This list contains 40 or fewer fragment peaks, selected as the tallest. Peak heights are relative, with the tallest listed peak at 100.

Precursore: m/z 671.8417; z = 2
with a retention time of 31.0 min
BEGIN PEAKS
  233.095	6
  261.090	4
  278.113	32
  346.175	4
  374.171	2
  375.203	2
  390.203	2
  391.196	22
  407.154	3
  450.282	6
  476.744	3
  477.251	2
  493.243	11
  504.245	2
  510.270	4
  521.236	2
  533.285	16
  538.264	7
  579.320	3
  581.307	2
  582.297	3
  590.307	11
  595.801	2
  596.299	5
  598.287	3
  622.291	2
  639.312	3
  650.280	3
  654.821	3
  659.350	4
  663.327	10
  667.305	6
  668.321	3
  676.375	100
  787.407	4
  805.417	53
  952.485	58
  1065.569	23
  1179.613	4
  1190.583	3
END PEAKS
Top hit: YNLFEPEFKR
ID confidence: firm
Also possible: none found
Calculated mass: 1341.6717 Da
Share of listed intensity explained: 88%
Cleavages seen: 7 of 9
Neutral mass: 1341.669 Da
Ions assigned:
- y3, 450.28
- y4, 579.32
- y5, 676.38
- y6, 805.42
- y7, 952.49
- y7^2, 476.74
- y8, 1065.57
- y8^2, 533.29
- y9, 1179.61
- y9^2, 590.31
- b2, 278.11
- b3, 391.20
- b4, 538.26
- b5, 667.31
- y5-NH3, 659.35
- y6-H2O, 787.41
- y9-H2O^2, 581.31
- b2-NH3, 261.09
- b3-NH3, 374.17
- b4-NH3, 521.24
- b5-NH3, 650.28
- a4, 510.27
- a5, 639.31
- precursor-NH3^2, 663.33
- int(NLF), 375.20
- int(LFE), 390.20
- int(NLFE), 504.25

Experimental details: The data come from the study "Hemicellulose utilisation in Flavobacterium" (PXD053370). Organism: Flavobacterium sp. F52. Recorded for this sample: strain: DSM2064 (UW101); material: whole cells; medium: minimal A medium with xyloglucan. Digestion of the proteins employed trypsin. Note that the instrument was Orbitrap Fusion.